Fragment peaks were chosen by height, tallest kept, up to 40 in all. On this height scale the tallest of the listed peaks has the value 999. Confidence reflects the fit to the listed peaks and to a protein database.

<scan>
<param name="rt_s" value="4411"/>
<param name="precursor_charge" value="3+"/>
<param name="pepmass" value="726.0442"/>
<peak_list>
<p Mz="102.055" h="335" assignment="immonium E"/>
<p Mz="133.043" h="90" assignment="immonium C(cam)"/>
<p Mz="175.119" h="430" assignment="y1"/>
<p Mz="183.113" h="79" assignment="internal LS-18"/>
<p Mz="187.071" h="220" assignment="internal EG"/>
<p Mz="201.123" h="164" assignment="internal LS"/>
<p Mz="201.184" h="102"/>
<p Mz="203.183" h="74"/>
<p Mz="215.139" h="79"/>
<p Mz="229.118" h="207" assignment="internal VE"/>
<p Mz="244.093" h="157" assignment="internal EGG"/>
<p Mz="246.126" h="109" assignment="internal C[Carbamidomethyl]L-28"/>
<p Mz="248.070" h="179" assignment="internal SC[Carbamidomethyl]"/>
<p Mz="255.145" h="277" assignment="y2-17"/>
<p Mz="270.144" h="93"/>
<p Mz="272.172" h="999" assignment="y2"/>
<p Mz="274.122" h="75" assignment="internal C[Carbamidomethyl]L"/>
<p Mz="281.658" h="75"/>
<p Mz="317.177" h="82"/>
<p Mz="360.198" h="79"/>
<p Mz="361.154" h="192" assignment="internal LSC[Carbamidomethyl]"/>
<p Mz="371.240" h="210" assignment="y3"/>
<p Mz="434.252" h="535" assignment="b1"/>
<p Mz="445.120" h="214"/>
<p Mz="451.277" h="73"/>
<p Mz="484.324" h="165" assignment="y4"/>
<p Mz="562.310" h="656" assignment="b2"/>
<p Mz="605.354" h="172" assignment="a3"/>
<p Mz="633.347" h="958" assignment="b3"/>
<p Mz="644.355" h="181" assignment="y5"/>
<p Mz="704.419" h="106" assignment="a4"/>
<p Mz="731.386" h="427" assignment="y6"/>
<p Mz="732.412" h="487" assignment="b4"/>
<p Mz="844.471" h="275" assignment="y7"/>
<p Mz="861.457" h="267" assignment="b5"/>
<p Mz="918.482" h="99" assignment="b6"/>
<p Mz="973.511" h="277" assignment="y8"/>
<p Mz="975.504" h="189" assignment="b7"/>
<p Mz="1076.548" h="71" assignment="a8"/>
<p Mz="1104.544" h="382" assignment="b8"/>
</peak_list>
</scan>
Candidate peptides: {"[iTRAQ8plex]-EQAVEGGEVELSC[Carbamidomethyl]LVPR": "99%"}
Mods: an iTRAQ 8-plex tag on the N-terminus and carbamidomethylation on C13
Elemental formula: C85[13C]7H154N25[15N]O32S
Share of listed intensity explained: 91%
Bonds covered: 16 of 16

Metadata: Taxonomy: Rattus rattus. Experimental condition: material: INS-1E insulinoma cells; strain: INS-1E. Digestion enzyme: trypsin. The peptide ions were fragmented by HCD; the mass spectrometer was LTQ Orbitrap Velos.